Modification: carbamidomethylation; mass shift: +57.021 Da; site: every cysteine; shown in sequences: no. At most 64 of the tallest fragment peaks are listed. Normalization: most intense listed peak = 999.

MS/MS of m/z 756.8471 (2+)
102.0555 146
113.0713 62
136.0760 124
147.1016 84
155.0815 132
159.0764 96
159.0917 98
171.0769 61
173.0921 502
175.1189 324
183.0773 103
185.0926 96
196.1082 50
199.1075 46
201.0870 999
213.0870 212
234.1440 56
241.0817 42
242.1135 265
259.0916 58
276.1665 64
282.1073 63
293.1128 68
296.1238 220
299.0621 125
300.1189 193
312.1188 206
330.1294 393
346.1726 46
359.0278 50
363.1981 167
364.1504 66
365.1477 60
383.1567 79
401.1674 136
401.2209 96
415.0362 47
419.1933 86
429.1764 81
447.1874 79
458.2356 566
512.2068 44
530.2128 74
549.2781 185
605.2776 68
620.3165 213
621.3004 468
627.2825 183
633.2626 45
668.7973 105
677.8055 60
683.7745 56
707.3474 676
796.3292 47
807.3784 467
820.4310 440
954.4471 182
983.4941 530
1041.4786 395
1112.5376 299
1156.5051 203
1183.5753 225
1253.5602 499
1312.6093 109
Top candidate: AEEAEYLSAWSTR
Est. probability: 0.90
Calculated mass: 1511.6892 Da
Matched intensity: 54%
Backbone bonds with an ion: 11 of 12
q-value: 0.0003
Protein match: Trichohyalin-plectin-homology domain-containing protein (CHLRE_02g078550v5, A0A2K3E0E3)
Position in protein: 353-365
Organism: Chlamydomonas reinhardtii
Order not fixed by the main ion series: A1-E2
Identified fragments: E immonium (102.0555), Y immonium (136.0760), int SA (159.0764), W immonium (159.0917), a2 (173.0921), y1 (175.1189), b2-H2O (183.0773), b2 (201.0870), int EE-H2O (241.0817), int EE (259.0916), y2 (276.1665), int EY (293.1128), b3-H2O (312.1188), b3 (330.1294), y3-NH3 (346.1726), y3 (363.1981), int AEY (364.1504), b4-H2O (383.1567), b4 (401.1674), b5 (530.2128), y4 (549.2781), y5 (620.3165), y6 (707.3474), y7 (820.4310), y8 (983.4941), y9 (1112.5376), y10 (1183.5753), y11 (1312.6093)

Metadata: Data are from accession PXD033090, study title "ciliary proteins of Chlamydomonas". Sample origin: Chlamydomonas reinhardtii. Sample conditions: strain: 21gr (CC-1690, mt+); genotype: wild type; material: cilia. Enzyme: trypsin. Fragment spectra were generated by HCD and measured on Q Exactive HF.